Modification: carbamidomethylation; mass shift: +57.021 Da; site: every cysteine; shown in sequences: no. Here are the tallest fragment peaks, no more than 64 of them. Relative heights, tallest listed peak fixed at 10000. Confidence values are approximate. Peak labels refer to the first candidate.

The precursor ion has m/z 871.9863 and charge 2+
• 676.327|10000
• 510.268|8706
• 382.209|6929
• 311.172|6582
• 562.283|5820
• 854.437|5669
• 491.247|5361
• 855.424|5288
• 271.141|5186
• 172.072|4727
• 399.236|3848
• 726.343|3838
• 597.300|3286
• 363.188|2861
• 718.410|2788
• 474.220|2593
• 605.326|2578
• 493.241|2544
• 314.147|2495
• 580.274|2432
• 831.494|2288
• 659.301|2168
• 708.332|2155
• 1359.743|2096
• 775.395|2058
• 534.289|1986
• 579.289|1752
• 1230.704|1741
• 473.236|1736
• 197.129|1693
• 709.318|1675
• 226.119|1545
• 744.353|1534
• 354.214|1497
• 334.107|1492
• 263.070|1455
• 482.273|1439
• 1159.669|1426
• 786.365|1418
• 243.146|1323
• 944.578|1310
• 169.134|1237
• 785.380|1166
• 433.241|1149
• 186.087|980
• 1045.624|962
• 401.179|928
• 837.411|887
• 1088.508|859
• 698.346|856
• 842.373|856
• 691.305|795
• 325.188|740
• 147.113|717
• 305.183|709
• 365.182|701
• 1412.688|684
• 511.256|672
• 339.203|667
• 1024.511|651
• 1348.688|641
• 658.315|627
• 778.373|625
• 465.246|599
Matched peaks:
  147.113 y1
  172.072 b2
  243.146 a3
  271.141 b3
  305.183 y3
  433.241 y5
  534.289 y6
  605.326 y7
  698.346 b7
  718.410 y8
  831.494 y9
  944.578 y10
  1045.624 y11
  1159.669 y12
  1230.704 y13
  1359.743 y14
Top hit: GNVIEANTLIIATGASAK, probability 99%
Molecular formula: C75H131N21O26
Precursor mass error: +0.4 ppm
Share of listed intensity explained: 22%
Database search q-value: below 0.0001
Neutral mass: 1741.958 Da

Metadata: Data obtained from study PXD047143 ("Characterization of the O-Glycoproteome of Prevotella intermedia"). Source organism: Prevotella intermedia ATCC 25611 = DSM 20706. Conditions of this sample: strain: ATCC 25611. The sample was digested using trypsin. Measured on Orbitrap Fusion Lumos.